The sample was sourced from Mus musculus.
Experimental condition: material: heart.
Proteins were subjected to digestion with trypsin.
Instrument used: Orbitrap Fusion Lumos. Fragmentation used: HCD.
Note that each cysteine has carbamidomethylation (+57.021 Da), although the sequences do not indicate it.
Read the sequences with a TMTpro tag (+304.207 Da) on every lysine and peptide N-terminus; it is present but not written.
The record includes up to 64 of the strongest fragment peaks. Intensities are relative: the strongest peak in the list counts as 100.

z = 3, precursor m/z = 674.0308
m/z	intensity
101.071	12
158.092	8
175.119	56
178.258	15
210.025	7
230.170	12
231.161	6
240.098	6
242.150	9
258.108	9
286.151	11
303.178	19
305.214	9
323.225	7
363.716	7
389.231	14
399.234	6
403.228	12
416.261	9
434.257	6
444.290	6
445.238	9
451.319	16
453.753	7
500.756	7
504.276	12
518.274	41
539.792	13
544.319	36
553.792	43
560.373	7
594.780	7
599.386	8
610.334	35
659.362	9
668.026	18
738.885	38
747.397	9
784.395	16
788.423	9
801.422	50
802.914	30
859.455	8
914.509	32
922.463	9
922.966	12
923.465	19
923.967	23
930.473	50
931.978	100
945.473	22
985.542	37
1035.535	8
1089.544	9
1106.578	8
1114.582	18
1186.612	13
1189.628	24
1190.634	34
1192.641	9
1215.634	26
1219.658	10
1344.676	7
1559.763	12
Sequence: RSQETEALQEQLQR
Match probability: 0.99
Modified residues: only the fixed ones | Precursor error: +1.8 ppm | Share of listed intensity explained: 59% | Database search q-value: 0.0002 | Source protein: Rab-interacting lysosomal protein (Rilp, Q5ND29) | Position in protein: 136-149 | Precursor neutral mass: 2019.071 Da
Fragment annotation:
y1: 175.119
y6: 801.422
b7++: 553.792
b6++: 518.274
b10++: 738.885
y8: 985.542
y4: 544.319
b8++: 610.334
y7: 914.509
b11++: 802.914
y10: 1215.634
y2: 303.178
y9: 1114.582
parent-H2O+++: 668.026
y6-NH3: 784.395
b4++: 403.228
imm Q: 101.071
y13: 1559.763
y2-NH3: 286.151
b8: 1219.658
y3: 416.261
internal LQ: 242.150
b7-NH3: 1089.544
tag ion: 305.214
b4-NH3: 788.423
internal QE: 258.108
b5-NH3++: 445.238
y1-NH3: 158.092
b7: 1106.578
b6: 1035.535
b12++: 859.455
b5++: 453.753
y11: 1344.676
b1++: 231.161
y3-NH3: 399.234
internal QE-H2O: 240.098